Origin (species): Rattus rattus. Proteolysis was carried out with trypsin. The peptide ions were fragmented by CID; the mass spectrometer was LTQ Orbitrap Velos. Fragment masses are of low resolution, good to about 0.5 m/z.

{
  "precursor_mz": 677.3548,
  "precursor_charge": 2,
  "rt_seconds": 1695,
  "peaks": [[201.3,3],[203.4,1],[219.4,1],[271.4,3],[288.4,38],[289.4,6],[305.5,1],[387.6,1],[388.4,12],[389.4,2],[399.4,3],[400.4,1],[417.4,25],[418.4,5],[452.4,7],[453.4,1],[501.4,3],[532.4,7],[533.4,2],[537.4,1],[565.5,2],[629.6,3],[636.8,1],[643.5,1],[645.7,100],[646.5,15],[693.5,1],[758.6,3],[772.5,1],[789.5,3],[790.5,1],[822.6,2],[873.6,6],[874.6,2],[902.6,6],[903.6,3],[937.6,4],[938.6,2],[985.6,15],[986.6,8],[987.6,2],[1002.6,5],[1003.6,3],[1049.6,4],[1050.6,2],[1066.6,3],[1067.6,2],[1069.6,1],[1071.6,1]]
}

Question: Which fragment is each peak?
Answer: [(288.4, "y2 +LR"), (417.4, "y3 +E"), (532.4, "y4 +D"), (789.5, "y6 +QE"), (902.6, "y7 +L"), (452.4, "b1 +(itraq8)-M(ox)"), (822.6, "b4 +LQE"), (937.6, "b5 +D"), (1066.6, "b6 +E"), (271.4, "y2-NH3"), (399.4, "y3-H2O"), (1049.6, "b6-NH3"), (418.4, "y3 iso1"), (453.4, "b1 iso1"), (533.4, "y4 iso1"), (790.5, "y6 iso1"), (903.6, "y7 iso1"), (938.6, "b5 iso1"), (1050.6, "b6-NH3 iso1"), (1067.6, "b6 iso1")]

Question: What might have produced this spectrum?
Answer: (itraq8)-M(ox)LQEDELR (confidence 99%)

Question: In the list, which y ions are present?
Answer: y2, y3, y4, y6 and y7.

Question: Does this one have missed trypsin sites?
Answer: No.